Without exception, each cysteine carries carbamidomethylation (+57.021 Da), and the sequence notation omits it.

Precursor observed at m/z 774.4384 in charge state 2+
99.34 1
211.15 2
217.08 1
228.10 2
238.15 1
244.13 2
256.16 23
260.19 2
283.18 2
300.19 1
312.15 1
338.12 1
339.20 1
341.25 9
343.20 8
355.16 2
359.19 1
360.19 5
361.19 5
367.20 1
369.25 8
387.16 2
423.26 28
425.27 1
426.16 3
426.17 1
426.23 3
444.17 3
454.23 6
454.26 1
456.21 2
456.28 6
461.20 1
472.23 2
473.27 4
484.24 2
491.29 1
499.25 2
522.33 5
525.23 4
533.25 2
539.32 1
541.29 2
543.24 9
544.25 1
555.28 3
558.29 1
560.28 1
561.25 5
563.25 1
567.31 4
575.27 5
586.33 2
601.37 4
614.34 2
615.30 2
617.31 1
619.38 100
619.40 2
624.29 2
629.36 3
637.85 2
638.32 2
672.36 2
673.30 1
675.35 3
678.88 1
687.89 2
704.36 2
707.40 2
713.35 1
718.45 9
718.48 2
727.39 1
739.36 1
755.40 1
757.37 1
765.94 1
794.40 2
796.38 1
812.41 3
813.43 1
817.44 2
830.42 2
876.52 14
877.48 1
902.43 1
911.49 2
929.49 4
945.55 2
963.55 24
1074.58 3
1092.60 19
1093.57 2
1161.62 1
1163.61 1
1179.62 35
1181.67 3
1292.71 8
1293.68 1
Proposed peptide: GVVISESTGVPVYLK
P(correct): 0.99
Alternatives: none found
Mods: none | Molecular formula: C71H118N16O22 | Calculated monoisotopic mass: 1546.8607 Da | Explained intensity: 69% | Taxon: Schizosaccharomyces pombe | Order not fixed by the main ion series: G1-V3, T8-G9, L14-K15
Identified fragments: 217.08 SE internal | 238.15 b(3)-18 | 256.16 b(3) | 260.19 y(2) | 341.25 a(4) | 360.19 PVY internal | 369.25 b(4) | 423.26 y(3) | 456.28 b(5) | 473.27 y(9)-18^2 | 522.33 y(4) | 567.31 b(6)-18 | 619.38 y(5) | 637.85 y(12)-18^2 | 672.36 b(7) | 687.89 y(13)-17^2 | 718.45 y(6) | 755.40 b(8)-18 | 765.94 precursor-17^2 | 812.41 b(9)-18 | 830.42 b(9) | 876.52 y(8) | 911.49 b(10)-18 | 929.49 b(10) | 945.55 y(9)-18 | 963.55 y(9) | 1074.58 y(10)-18 | 1092.60 y(10) | 1161.62 y(11)-18 | 1179.62 y(11) | 1292.71 y(12)

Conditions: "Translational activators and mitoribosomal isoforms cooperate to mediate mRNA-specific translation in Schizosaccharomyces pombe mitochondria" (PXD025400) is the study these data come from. Sample: Schizosaccharomyces pombe 927. Recorded for this sample: material: mitochondria; extract: anti-cMyc immunoprecipitate. Peptides were produced with trypsin as the protease. For these measurements the instrument was timsTOF Pro.